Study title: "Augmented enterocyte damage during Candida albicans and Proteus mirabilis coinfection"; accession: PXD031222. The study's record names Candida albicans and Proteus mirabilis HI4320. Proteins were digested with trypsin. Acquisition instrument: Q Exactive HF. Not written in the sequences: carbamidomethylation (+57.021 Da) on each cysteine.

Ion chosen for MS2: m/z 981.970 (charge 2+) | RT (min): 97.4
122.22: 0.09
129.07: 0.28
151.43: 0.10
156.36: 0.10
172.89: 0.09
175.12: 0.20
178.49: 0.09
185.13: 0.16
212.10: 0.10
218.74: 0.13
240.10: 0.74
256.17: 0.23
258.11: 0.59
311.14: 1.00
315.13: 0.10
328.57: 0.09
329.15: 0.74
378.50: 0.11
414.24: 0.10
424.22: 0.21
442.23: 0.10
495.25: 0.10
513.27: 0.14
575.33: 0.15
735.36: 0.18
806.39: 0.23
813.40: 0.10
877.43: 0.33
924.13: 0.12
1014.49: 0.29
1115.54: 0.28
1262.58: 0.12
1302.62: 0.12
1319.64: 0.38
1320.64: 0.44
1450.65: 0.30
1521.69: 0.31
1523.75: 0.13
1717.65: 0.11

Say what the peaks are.
175.12 y1+, 185.13 int AL, 240.10 b2-H2O+, 256.17 int ALA, 258.11 b2+, 311.14 b3-H2O+, 329.15 b3+, 414.24 a4+, 424.22 b4-H2O+, 442.23 b4+, 495.25 b5-H2O+, 513.27 b5+, 575.33 y5+, 735.36 y6+, 806.39 y7+, 877.43 y8+, 1014.49 y9+, 1115.54 y10+, 1302.62 y12-NH3+, 1319.64 y12+, 1320.64 y12+ M+1, 1450.65 y13+, 1521.69 y14+

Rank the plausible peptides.
EQALAMGFTHAACGPFVR (confidence 0.99)